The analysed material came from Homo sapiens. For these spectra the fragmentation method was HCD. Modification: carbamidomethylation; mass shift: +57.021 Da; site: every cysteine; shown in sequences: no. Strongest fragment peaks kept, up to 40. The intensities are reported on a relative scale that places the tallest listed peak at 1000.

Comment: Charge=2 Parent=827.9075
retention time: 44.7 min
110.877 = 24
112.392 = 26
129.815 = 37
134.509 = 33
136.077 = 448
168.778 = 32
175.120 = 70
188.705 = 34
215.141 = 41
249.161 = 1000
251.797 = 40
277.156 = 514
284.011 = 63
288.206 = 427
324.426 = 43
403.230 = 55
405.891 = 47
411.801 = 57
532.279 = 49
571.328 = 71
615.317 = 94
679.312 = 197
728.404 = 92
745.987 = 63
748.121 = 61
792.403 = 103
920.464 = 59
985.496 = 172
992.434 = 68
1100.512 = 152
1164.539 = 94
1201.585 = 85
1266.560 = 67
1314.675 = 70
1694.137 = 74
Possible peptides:
  YLLTDEQIM[Oxidation]EDLR 0.99
PTMs: oxidation on M9; Elemental formula: C71H115N17O26S; Matched intensity: 73%; Backbone bonds with an ion: 9 of 12; From protein: Sin3 histone deacetylase corepressor complex component SDS3 (SUDS3, Q9H7L9); Protein positions: 209-221; Organism: Homo sapiens; Precursor neutral mass: 1653.800 Da; Stretches of unproven order: Y1-L2, L3-T4, D5-E6
Peak identities:
110.877 = 24 "none"
112.392 = 26 "none"
129.815 = 37 "none"
134.509 = 33 "none"
136.077 = 448 "Imm-Y"
168.778 = 32 "none"
175.120 = 70 "y_1"
188.705 = 34 "none"
215.141 = 41 "internal-LT"
249.161 = 1000 "a_2"
251.797 = 40 "none"
277.156 = 514 "b_2"
284.011 = 63 "none"
288.206 = 427 "y_2"
324.426 = 43 "none"
403.230 = 55 "y_3"
405.891 = 47 "none"
411.801 = 57 "none"
532.279 = 49 "y_4"
571.328 = 71 "none"
615.317 = 94 "y_5-CH4SO"
679.312 = 197 "y_5"
728.404 = 92 "y_6-CH4SO"
745.987 = 63 "none"
748.121 = 61 "none"
792.403 = 103 "y_6"
920.464 = 59 "y_7"
985.496 = 172 "none"
992.434 = 68 "none"
1100.512 = 152 "none"
1164.539 = 94 "y_9"
1201.585 = 85 "y_10-CH4SO"
1266.560 = 67 "none"
1314.675 = 70 "none"
1694.137 = 74 "none"